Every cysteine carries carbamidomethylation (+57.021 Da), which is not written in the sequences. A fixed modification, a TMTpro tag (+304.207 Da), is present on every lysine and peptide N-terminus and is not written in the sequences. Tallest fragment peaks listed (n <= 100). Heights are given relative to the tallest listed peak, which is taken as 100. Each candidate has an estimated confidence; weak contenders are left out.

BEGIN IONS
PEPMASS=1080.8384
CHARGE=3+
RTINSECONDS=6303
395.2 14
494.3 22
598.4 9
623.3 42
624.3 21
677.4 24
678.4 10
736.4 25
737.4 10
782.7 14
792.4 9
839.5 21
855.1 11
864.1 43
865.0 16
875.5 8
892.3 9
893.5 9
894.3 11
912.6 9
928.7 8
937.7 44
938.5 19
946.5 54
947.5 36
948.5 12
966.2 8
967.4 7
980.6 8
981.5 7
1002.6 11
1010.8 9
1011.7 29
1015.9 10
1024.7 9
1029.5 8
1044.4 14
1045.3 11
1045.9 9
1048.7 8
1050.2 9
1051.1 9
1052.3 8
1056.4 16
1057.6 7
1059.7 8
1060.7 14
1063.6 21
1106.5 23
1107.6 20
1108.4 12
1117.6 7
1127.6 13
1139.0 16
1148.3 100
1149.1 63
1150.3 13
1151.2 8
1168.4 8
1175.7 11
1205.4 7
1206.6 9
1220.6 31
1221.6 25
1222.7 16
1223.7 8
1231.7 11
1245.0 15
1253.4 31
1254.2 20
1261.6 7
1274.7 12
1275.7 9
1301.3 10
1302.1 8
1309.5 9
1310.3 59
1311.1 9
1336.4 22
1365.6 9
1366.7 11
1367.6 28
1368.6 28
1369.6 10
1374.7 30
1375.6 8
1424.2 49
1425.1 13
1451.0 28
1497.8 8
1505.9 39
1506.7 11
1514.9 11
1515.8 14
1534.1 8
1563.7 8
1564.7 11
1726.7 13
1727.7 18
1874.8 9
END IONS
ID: SATIDTSM(ox)FCEYFFNCPIIEVYGR
Probability: 99%
Could also be: none in contention
Monoisotopic mass: 3239.4938 Da
Cleavages seen: 16 of 23
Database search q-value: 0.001
Protein: ATP-dependent RNA helicase A (DHX9, Q08211)
Neutral mass: 3239.493 Da
Peptide ends: one end was not made by the enzyme
Explained peaks:
ion	m/z
y3	395.2
y4	494.3
y5	623.3
y6	736.4
y8	946.5
y9	1106.5
y10	1220.6
y11	1367.6
y12	1514.9
y13^2	839.5
y16^2	1057.6
b4	677.4
b5	792.4
b7	980.6
b8	1127.6
b9	1274.7
b11	1563.7
b12	1726.7
b12^2	864.1
b13^2	937.7
b16^2	1148.3
b18^2	1253.4
b23^2	1534.1
y16-H2O^2	1048.7
b6-H2O	875.5
b16-H2O^2	1139.0
y5 M+1	624.3
b4 M+1	678.4
y6 M+1	737.4
y8 M+1	947.5
y10 M+1	1221.6
b9 M+1	1275.7
y11 M+1	1368.6

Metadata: This one is from Homo sapiens. Digestion was done with trypsin. Acquired on Orbitrap Eclipse with CID. Fragment m/z values are accurate only to about 0.5.